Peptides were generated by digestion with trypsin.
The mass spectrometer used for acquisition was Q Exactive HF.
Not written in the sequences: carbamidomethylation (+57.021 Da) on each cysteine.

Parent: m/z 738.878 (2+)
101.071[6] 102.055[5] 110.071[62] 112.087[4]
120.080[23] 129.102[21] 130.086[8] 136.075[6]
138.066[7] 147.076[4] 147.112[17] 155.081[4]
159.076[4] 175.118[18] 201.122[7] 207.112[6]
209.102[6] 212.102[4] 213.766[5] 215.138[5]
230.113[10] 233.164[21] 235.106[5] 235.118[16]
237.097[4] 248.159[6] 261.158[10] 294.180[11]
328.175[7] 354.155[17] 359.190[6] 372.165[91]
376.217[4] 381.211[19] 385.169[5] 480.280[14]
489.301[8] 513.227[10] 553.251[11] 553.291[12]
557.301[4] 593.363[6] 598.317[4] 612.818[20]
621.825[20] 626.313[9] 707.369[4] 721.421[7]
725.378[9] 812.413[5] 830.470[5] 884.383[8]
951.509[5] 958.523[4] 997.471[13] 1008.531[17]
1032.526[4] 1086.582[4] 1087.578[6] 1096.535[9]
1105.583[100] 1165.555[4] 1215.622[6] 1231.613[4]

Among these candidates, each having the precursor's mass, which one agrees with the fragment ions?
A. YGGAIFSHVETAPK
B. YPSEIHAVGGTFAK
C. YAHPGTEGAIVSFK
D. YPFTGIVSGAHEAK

C, that is, YAHPGTEGAIVSFK. Number of matched b and y ions: 1 for A, 1 for B, 16 for C and 1 for D.

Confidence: 0.99
Labelled peaks: 102.06 -> imm E, 110.07 -> imm H, 120.08 -> imm F, 129.10 -> y1-H2O, 130.09 -> y1-NH3, 136.08 -> imm Y, 147.11 -> y1, 155.08 -> int(PG), 159.08 -> int(GT), 207.11 -> a2, 209.10 -> int(AH), 235.11 -> b2, 235.12 -> int(HP), 294.18 -> y2, 354.16 -> b3-H2O, 372.17 -> b3, 381.21 -> y3, 385.17 -> int(PGTE), 480.28 -> y4, 513.23 -> int(PGTEGA), 553.29 -> y11++, 593.36 -> y5, 612.82 -> y12-H2O++, 621.83 -> y12++, 721.42 -> y7, 884.38 -> b9, 951.51 -> y9, 997.47 -> b10, 1008.53 -> y10, 1087.58 -> y11-H2O, 1096.54 -> b11, 1105.58 -> y11, 1165.56 -> b12-H2O